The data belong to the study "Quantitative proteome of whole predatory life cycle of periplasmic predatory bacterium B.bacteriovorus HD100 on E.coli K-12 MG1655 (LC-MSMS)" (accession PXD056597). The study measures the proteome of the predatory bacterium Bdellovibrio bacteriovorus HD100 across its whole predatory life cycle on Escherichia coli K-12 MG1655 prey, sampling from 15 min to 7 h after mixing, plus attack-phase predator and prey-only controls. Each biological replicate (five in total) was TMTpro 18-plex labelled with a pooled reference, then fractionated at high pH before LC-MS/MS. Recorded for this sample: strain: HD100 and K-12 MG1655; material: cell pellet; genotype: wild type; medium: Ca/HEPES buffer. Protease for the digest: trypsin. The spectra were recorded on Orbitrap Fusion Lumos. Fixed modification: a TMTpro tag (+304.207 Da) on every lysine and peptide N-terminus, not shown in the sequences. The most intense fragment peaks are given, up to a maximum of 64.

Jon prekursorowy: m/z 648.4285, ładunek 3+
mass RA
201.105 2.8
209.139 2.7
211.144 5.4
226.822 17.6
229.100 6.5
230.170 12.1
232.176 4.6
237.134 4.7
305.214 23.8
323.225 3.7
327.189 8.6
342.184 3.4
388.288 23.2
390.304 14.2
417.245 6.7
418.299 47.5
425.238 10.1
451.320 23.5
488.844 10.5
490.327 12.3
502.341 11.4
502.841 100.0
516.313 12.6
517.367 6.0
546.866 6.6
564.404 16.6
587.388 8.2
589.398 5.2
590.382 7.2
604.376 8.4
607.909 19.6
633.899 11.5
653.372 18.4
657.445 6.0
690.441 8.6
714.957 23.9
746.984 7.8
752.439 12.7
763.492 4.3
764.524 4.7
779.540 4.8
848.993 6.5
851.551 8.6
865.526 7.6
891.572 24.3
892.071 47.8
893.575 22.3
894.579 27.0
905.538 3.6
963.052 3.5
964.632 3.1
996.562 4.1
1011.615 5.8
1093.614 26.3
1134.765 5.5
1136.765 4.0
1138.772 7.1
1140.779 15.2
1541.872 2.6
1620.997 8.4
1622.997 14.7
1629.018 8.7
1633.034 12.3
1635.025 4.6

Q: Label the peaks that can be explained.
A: 305.21: whole tag | 390.30: a1 | 418.30: b1 | 451.32: y1 | 490.33: b3^2+ | 546.87: b4^2+ | 564.40: y2 | 590.38: b5^2+ | 633.90: b6^2+ | 690.44: b7^2+ | 746.98: b8^2+ | 763.49: y8^2+ | 764.52: y4 | 851.55: y5 | 964.63: y6

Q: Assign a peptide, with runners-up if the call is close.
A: LKELSSILK
Estimated confidence: very strong
Other candidates: n/a